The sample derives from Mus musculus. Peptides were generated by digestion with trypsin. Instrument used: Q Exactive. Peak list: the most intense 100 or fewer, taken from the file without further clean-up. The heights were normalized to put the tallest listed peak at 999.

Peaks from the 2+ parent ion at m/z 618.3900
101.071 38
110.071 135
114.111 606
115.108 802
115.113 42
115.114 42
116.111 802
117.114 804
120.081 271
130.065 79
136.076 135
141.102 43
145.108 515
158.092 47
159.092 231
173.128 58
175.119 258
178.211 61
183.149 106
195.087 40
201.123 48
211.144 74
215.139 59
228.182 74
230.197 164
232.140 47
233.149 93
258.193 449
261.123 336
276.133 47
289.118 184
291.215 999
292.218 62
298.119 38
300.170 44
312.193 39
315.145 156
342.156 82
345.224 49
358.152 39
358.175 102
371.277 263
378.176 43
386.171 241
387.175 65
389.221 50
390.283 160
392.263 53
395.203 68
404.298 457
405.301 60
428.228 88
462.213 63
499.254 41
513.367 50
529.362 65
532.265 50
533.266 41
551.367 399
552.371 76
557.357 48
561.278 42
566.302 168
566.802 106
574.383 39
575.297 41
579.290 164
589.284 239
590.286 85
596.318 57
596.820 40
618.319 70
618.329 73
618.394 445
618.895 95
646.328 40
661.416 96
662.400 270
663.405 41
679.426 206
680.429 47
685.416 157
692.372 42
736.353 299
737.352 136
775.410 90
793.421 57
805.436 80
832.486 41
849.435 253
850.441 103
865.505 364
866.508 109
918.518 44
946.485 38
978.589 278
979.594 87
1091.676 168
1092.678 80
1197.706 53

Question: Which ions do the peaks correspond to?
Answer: imm Q at 101.071; reporter ion at 114.111; reporter ion at 115.108; reporter ion at 115.113; reporter ion at 115.114; reporter ion at 116.111; reporter ion at 117.114; imm F at 120.081; tag ion at 145.108; imm W at 159.092; a1 at 230.197; b1 at 258.193; QF internal at 276.133; y1 at 291.215; y1 M+1 at 292.218; IW internal at 300.170; WQ internal at 315.145; b2 at 371.277; QFI internal at 389.221; y2 at 404.298; y2 M+1 at 405.301; IWQ internal at 428.228; WQF internal at 462.213; a3 at 529.362; y3 at 551.367; y3 M+1 at 552.371; b3 at 557.357; IWQF internal at 575.297; parent^2 at 618.394; parent^2 M+1 at 618.895; y4-H2O at 661.416; y4-NH3 at 662.400; y4-NH3 M+1 at 663.405; y4 at 679.426; y4 M+1 at 680.429; b4 at 685.416; b5 at 832.486; y5 at 865.505; y5 M+1 at 866.508; y6 at 978.589; y6 M+1 at 979.594

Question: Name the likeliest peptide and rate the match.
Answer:
* (itraq4)-IIWQFIK(itraq4): 0.98

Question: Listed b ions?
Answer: b1, b2, b3, b4 and b5.

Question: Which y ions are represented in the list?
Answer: y1, y2, y3, y4, y5 and y6.